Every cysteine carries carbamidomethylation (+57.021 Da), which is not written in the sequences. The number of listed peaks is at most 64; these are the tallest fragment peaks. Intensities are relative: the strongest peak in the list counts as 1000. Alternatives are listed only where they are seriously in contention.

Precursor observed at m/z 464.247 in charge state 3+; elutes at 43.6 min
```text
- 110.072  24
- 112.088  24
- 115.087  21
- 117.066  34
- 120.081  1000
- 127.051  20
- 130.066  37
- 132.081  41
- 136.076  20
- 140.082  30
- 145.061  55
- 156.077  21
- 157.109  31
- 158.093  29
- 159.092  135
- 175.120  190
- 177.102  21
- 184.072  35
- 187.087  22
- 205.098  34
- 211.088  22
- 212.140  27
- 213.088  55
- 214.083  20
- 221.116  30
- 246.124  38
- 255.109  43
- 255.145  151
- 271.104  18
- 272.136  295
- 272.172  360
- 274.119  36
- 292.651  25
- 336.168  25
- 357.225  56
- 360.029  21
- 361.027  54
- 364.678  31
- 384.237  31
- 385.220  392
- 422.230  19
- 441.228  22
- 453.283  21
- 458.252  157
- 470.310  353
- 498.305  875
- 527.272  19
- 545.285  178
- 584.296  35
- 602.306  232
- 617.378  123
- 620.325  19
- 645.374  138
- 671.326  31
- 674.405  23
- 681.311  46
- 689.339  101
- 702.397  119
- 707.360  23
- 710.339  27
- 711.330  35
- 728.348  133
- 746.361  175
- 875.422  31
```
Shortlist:
- RDLLFGSGSWPR: 0.99
Modified residues: none
Molecular formula: C63H95N19O17
Theoretical neutral mass: 1389.7153 Da
From protein: Beta-hexosaminidase subunit alpha (HEXA, P06865)
Neutral mass: 1389.719 Da
Peaks accounted for: {"immonium R-NH3": 112.088, "int. GS-CO": 117.066, "immonium F": 120.081, "int. GS-H2O": 127.051, "int. GS": 145.061, "y(1)-H2O": 157.109, "y(1)-NH3": 158.093, "immonium W": 159.092, "y(1)": 175.120, "int. FG-CO": 177.102, "int. FG": 205.098, "y(3)-NH3++": 221.116, "int. SW-CO": 246.124, "b(2)-NH3": 255.109, "y(2)-NH3": 255.145, "b(2)": 272.136, "y(2)": 272.172, "int. SW": 274.119, "y(5)-H2O++": 292.651, "y(6)-H2O++": 336.168, "a(3)": 357.225, "y(7)-H2O++": 364.678, "b(3)": 385.220, "y(3)-NH3": 441.228, "y(3)": 458.252, "a(4)": 470.310, "b(4)": 498.305, "y(4)-H2O": 527.272, "y(4)": 545.285, "y(5)-H2O": 584.296, "y(5)": 602.306, "a(5)": 617.378, "b(5)": 645.374, "y(6)-H2O": 671.326, "a(6)": 674.405, "y(6)": 689.339, "b(6)": 702.397, "y(7)-H2O": 728.348, "y(7)": 746.361, "y(8)-H2O": 875.422}

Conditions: Sample origin: Homo sapiens. MS2 fragmentation method: HCD.